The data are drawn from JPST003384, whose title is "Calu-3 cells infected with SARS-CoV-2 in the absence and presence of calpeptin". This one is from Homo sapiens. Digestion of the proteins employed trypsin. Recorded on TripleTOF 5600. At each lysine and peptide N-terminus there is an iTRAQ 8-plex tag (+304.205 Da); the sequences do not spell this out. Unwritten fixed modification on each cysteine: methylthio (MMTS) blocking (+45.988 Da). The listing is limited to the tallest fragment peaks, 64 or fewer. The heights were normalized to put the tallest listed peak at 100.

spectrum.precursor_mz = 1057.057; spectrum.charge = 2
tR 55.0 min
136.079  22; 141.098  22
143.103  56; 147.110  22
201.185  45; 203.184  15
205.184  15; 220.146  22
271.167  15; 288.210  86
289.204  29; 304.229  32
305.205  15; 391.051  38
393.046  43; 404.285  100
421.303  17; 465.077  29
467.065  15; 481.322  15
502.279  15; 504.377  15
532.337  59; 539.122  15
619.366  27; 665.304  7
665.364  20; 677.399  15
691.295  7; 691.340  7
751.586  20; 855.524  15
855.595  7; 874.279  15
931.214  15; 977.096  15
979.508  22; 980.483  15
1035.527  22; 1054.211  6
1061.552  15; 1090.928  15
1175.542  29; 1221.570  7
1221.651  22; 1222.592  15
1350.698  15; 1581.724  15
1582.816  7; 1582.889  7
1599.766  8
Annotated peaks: 404.285 is b1, 532.337 is b2, 619.366 is b3, 665.364 is y5, 979.508 is b7, 1035.527 is y8, 1061.552 is b8-NH3, 1221.651 is y10, 1350.698 is y11
Rank 1: VQSGSESVIQEYVDLR
Certainty: confident
Modified residues: only the fixed ones | Elemental formula: C84[13C]7H149N24[15N]O32 | Calculated monoisotopic mass: 2112.1006 Da | Intensity explained: 26% | Bond coverage: 8 of 15 | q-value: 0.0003 | Observed mass: 2112.099 Da | Residues the ladder does not order: G4-S5, I9-E11, Y12-R16